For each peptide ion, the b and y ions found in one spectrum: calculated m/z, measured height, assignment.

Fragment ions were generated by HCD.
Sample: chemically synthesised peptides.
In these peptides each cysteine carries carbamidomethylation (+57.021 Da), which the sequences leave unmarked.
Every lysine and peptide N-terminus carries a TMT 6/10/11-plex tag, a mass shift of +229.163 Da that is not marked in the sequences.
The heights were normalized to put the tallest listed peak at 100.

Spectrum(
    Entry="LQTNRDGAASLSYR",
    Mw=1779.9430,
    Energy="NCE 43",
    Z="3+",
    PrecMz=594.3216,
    ms2={
    1243.659: (1, "b10"),
    939.453: (8, "y9"),
    824.426: (21, "y8"),
    803.923: (4, "b13²⁺"),
    767.405: (5, "y7"),
    722.391: (3, "b12²⁺"),
    719.855: (2, "y13²⁺"),
    696.367: (14, "y6"),
    686.403: (9, "b4"),
    678.875: (4, "b11²⁺"),
    655.826: (1, "y12²⁺"),
    625.330: (17, "y5"),
    622.333: (16, "b10²⁺"),
    605.302: (1, "y11²⁺"),
    578.817: (10, "b9²⁺"),
    572.361: (11, "b3"),
    548.281: (3, "y10²⁺"),
    543.299: (9, "b8²⁺"),
    538.298: (9, "y4"),
    507.780: (3, "b7²⁺"),
    479.269: (10, "b6²⁺"),
    471.313: (35, "b2"),
    425.214: (17, "y3"),
    421.756: (6, "b5²⁺"),
    343.254: (45, "b1"),
    338.182: (13, "y2"),
    213.111: (1, "y3²⁺"),
    175.119: (100, "y1")
}
)

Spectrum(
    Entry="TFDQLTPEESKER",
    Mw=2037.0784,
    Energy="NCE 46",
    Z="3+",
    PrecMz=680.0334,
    ms2={
    1317.721: (1, "y9"),
    1290.641: (1, "b9"),
    1204.637: (2, "y8"),
    1161.599: (4, "b8"),
    1103.589: (15, "y7"),
    1006.537: (2, "y6"),
    935.504: (2, "b6"),
    877.494: (4, "y5"),
    834.456: (6, "b5"),
    748.451: (7, "y4"),
    723.393: (6, "y10²⁺"),
    721.372: (44, "b4"),
    593.313: (100, "b3"),
    552.298: (5, "y7²⁺"),
    478.286: (20, "b2"),
    439.251: (3, "y5²⁺"),
    374.729: (5, "y4²⁺"),
    331.218: (27, "b1"),
    304.162: (3, "y2"),
    175.119: (28, "y1")
}
)

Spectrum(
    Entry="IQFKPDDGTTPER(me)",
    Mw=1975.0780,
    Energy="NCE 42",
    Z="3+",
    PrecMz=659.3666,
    ms2={
    1001.453: (26, "y9"),
    904.401: (3, "y8"),
    817.423: (5, "y12²⁺"),
    789.374: (25, "y7"),
    781.435: (4, "b10²⁺"),
    753.393: (4, "y11²⁺"),
    730.911: (4, "b9²⁺"),
    680.387: (9, "b8²⁺"),
    679.859: (6, "y10²⁺"),
    674.347: (69, "y6"),
    651.877: (28, "b7²⁺"),
    618.381: (14, "b3"),
    617.325: (2, "y5"),
    594.363: (23, "b6²⁺"),
    516.278: (5, "y4"),
    501.230: (2, "y9²⁺"),
    488.323: (27, "b4²⁺"),
    471.313: (35, "b2"),
    415.230: (17, "y3"),
    343.254: (42, "b1"),
    189.135: (100, "y1")
}
)

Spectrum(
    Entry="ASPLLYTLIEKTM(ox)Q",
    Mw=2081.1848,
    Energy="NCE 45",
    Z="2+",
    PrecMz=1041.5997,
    ms2={
    1330.782: (1, "b10"),
    1201.739: (3, "b9"),
    1088.655: (7, "b8"),
    975.571: (17, "b7"),
    874.524: (19, "b6"),
    844.524: (1, "b11²⁺"),
    799.457: (3, "y11²⁺"),
    711.460: (43, "b5"),
    598.376: (72, "b4"),
    485.292: (11, "b3"),
    388.239: (97, "b2"),
    301.207: (100, "b1"),
    294.112: (1, "y2"),
    147.076: (2, "y1")
}
)